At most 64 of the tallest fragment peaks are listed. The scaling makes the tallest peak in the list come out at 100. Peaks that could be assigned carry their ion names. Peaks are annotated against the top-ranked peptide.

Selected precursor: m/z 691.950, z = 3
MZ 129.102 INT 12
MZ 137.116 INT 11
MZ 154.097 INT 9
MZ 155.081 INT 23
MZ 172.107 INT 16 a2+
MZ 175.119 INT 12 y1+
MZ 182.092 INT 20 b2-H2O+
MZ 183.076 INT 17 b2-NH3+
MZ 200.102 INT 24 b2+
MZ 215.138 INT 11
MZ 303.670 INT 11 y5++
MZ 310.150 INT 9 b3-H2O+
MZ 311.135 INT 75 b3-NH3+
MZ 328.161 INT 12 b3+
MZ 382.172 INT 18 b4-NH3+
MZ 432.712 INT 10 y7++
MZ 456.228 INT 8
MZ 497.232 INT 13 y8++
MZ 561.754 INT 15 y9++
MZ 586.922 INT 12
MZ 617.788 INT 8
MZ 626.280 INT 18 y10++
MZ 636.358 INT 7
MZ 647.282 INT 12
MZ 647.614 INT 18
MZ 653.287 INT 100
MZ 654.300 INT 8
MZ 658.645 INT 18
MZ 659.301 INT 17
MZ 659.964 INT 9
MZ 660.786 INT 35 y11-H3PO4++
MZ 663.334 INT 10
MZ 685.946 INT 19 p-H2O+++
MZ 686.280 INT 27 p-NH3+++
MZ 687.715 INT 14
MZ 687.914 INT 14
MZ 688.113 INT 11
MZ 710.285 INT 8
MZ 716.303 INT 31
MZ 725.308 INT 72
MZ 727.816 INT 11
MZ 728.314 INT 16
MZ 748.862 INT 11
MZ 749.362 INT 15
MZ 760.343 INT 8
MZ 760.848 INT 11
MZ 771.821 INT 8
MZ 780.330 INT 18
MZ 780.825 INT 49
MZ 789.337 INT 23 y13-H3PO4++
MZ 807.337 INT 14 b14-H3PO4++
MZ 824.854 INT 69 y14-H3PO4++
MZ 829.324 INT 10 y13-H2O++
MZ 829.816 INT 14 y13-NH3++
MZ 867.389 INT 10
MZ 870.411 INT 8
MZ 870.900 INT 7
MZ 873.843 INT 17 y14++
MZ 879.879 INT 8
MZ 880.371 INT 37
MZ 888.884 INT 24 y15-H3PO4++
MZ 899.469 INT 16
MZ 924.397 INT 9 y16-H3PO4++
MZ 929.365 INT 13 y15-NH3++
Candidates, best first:
1. QAQAQES(+79.97)EEEEESRSTR	0.98
Chemical formula: C76H125N26O40P
Calculated monoisotopic mass: 2072.8284 Da
Explained intensity: 45%
Cleavages seen: 8 of 16
Precursor neutral mass: 2072.828 Da
Residues whose order the peaks leave open: Q1-A2, A4-S7, S13-T16

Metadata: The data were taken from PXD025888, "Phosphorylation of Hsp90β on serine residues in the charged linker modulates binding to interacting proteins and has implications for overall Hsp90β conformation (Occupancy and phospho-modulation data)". Biological source: Homo sapiens. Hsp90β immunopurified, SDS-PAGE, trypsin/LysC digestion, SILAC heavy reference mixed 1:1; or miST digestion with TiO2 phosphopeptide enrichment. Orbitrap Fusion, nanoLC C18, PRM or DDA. Recorded on Orbitrap Fusion.